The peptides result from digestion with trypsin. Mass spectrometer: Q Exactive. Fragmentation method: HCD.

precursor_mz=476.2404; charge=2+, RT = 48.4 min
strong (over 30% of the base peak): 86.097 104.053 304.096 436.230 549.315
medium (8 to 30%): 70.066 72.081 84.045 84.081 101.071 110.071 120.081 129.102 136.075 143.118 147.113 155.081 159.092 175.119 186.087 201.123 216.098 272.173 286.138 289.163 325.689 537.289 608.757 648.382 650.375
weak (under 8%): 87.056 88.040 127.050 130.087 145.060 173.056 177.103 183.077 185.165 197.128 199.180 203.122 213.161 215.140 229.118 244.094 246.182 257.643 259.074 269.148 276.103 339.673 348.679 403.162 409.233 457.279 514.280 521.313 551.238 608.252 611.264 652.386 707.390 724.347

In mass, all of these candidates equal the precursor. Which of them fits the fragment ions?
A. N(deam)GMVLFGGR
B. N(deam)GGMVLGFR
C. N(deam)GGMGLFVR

Selected: A, N(deam)GMVLFGGR. Counting the matched b and y ions gives 8 for A, 2 for B and 2 for C.

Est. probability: 98%
Annotation: y1 (175.119) | y3 (289.163) | y4 (436.230) | y5 (549.315) | y6 (648.382) | b2 (173.056) | b3 (304.096) | b4 (403.162) | a1 (88.040) | a2 (145.060) | a3 (276.103) | internal-VL-CO (185.165) | internal-VL (213.161) | Imm-V (72.081) | Imm-L/I (86.097) | Imm-M (104.053) | Imm-F (120.081)